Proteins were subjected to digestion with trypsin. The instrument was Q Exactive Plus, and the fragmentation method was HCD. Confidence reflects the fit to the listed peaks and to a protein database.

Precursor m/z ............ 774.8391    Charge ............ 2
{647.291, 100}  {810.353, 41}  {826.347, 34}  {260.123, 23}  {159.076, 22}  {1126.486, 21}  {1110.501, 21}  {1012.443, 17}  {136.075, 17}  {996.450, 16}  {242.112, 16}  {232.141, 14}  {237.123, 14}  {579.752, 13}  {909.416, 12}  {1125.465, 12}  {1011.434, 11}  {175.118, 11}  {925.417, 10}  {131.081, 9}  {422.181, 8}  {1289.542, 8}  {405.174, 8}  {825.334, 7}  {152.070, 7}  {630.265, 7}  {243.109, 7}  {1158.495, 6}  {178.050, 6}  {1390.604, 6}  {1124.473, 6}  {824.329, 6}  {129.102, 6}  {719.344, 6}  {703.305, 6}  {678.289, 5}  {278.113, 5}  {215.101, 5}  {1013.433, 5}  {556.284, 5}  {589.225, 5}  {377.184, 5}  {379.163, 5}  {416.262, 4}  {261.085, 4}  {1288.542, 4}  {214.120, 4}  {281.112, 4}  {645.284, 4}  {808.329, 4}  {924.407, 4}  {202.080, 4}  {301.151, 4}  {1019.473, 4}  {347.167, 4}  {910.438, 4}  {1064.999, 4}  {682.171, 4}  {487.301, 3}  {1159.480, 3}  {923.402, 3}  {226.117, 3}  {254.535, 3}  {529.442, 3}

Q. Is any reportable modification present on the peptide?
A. Yes, the peptide has carbamidomethylation on C12.

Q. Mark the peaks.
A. y1 175.118, y3 422.181, y5 647.291, y6 810.353, y7 909.416, y8 996.450, y9 1110.501, y5-17 630.265, internal-NSV 301.151, internal-TYN 379.163, imm Y 136.075

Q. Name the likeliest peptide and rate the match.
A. SSTYNSVYPQSC(cam)R
Probability: 99%
Other candidates: n/a